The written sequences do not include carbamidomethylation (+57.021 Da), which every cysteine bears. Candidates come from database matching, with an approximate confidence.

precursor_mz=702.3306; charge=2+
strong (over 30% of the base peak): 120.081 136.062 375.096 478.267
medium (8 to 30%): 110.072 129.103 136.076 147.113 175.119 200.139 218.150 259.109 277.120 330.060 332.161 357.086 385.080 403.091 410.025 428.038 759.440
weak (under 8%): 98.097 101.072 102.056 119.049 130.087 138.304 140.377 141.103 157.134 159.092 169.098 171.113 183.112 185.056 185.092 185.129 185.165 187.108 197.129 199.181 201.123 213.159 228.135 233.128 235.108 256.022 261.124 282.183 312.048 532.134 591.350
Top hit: not identified

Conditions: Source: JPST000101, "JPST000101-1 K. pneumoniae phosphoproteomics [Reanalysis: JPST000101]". Derived from Klebsiella pneumoniae. The proteins underwent trypsin digestion. The data come from TripleTOF 5600.